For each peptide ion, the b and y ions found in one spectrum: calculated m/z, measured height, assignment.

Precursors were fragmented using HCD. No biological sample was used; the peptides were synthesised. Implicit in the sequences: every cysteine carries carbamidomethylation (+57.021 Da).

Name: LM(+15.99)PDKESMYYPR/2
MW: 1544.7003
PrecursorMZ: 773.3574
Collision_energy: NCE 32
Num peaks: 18
175.119 6 y1
261.127 16 b2
272.172 13 y2
435.235 9 y3
537.258 13 y8²⁺
556.244 2 b9²⁺
594.771 7 y9²⁺
598.298 9 y4
643.298 72 y10²⁺
716.815 8 y11²⁺
729.339 7 y5
730.344 2 b6
816.371 31 y6
817.376 9 b7
945.413 30 y7
1073.508 22 y8
1188.535 10 y9
1285.588 100 y10

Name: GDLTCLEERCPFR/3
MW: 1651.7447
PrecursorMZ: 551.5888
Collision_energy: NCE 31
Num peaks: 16
173.056 6 b2
175.119 7 y1
286.140 4 b3
322.187 2 y2
368.190 5 y5²⁺
387.187 4 b4
419.240 3 y3
432.711 11 y6²⁺
497.232 10 y7²⁺
553.774 19 y8²⁺
579.271 2 y4
633.790 74 y9²⁺
684.313 100 y10²⁺
735.372 1 y5
740.855 26 y11²⁺
798.369 1 y12²⁺

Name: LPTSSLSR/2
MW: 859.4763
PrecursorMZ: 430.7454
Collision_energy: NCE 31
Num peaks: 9
175.119 13 y1
211.144 12 b2
262.151 3 y2
374.203 100 y7²⁺
375.235 3 y3
462.267 6 y4
549.299 37 y5
650.347 60 y6
747.400 26 y7

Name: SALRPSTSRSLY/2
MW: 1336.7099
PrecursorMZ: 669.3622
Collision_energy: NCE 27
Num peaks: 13
159.076 5 b2
182.081 12 y1
272.160 6 b3
295.165 6 y2
382.197 4 y3
428.262 42 b4
455.735 7 y8²⁺
478.767 33 b9²⁺
522.283 16 b10²⁺
533.786 5 y9²⁺
578.825 39 b11²⁺
590.328 4 y10²⁺
910.463 100 y8

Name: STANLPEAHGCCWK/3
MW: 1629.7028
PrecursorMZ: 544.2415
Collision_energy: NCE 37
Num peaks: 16
147.113 39 y1
189.087 39 b2
333.192 8 y2
424.171 19 y6²⁺
459.689 20 y7²⁺
487.251 5 b5
493.223 9 y3
572.737 100 y9²⁺
584.304 9 b6
629.279 8 y10²⁺
653.253 9 y4
710.275 73 y5
847.334 40 y6
918.371 50 y7
1047.413 16 y8
1144.466 66 y9

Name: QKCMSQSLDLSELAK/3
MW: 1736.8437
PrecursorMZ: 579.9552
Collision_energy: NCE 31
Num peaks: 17
147.113 9 y1
218.150 10 y2
257.161 1 b2
318.136 2 b5²⁺
331.234 12 y3
460.277 8 y4
539.736 2 b9²⁺
547.309 39 y5
552.301 1 y10²⁺
635.264 6 b5
660.393 34 y6
775.420 100 y7
805.400 2 y14²⁺
850.355 4 b7
888.504 19 y8
975.536 32 y9
1103.594 2 y10

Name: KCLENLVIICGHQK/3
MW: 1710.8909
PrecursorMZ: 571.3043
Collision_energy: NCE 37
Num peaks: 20
147.113 12 y1
275.171 17 y2
289.133 2 b2
315.145 2 y5²⁺
323.155 10 b5²⁺
371.687 4 y6²⁺
379.697 4 b6²⁺
402.217 8 b3
412.230 22 y3
428.229 2 y7²⁺
469.252 27 y4
531.260 17 b4
629.282 100 y5
645.302 61 b5
742.366 86 y6
758.387 79 b6
855.451 91 y7
857.455 41 b7
954.519 14 y8
970.539 7 b8

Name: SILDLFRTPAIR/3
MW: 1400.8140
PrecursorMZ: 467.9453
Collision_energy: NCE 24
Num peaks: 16
175.119 1 y1
201.123 12 b2
228.650 1 y4²⁺
314.207 1 b3
357.224 1 y6²⁺
423.248 1 b7²⁺
429.234 1 b4
430.759 2 y7²⁺
456.293 1 y4
473.771 1 b8²⁺
487.301 5 y8²⁺
542.318 1 b5
544.814 15 y9²⁺
557.341 1 y5
601.356 100 y10²⁺
657.898 1 y11²⁺

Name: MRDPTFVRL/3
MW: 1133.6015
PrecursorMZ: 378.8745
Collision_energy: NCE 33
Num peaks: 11
132.102 65 y1
202.092 18 b3²⁺
288.149 18 b2
288.203 30 y2
301.142 16 b5²⁺
387.271 87 y3
403.176 100 b3
500.229 15 b4
534.340 96 y4
601.276 18 b5
635.388 15 y5

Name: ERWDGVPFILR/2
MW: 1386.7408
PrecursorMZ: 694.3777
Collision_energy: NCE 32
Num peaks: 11
175.119 100 y1
286.151 17 b2
587.257 58 b4
629.856 64 y10²⁺
645.408 54 y5
743.347 26 b6
801.498 80 y7
916.525 27 y8
987.468 33 b8
1100.552 17 b9
1102.604 23 y9

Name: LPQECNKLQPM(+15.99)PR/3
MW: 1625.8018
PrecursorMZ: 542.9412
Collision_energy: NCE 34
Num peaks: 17
175.119 28 y1
211.144 13 b2
258.634 8 y4²⁺
272.172 16 y2
339.203 4 b3
419.207 4 y3
435.711 12 b7²⁺
443.252 4 y7²⁺
468.245 8 b4
492.253 4 b8²⁺
516.260 100 y4
556.282 5 b9²⁺
644.318 42 y5
644.810 35 y10²⁺
708.840 32 y11²⁺
757.366 64 y12²⁺
870.414 8 b7